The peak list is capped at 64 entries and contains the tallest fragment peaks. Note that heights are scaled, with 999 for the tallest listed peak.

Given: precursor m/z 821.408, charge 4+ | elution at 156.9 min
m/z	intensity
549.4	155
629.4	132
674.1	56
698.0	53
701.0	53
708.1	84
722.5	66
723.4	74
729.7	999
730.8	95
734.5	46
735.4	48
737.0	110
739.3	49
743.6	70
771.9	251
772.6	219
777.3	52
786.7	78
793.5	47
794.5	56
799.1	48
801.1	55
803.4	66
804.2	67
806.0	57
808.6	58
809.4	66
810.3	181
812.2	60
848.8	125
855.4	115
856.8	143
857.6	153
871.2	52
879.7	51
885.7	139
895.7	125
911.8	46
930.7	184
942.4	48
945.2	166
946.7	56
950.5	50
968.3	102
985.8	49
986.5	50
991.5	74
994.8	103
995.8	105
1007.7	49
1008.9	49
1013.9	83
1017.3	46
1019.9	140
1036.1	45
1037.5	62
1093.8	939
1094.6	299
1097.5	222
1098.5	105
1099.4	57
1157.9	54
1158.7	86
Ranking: {"AHMAAFPELEPSLVETVIGEVDESGDLDRR": "90%"}
Modifications: none
Elemental formula: C141H224N38O50S
Monoisotopic mass: 3281.5874 Da
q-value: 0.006
Observed mass: 3281.603 Da
Stretches of unproven order: A1-F6, P7-E8, L9-E10, P11-L13, E15-R30
Matched peaks: {"b(10)++": 549.4, "b(6)+": 629.4, "y(20)+++": 729.7, "y(22)+++": 810.3, "b(8)+": 855.4, "y(24)+++": 885.7, "y(16)++": 895.7, "y(17)++": 945.2, "b(9)+ or b(18)++": 968.3, "y(20)++": 1093.8, "b(10)+": 1097.5, "b(10)+ isotope": 1098.5}

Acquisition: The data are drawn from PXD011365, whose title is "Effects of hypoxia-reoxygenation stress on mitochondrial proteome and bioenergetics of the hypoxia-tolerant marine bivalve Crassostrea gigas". The sample was sourced from Magallana gigas. The sample: material: gill mitochondria; extract: phosphoprotein-enriched mitochondrial proteins. Digestion of the proteins employed trypsin. Fragmentation | CID. Fragment tolerance: 0.5 m/z.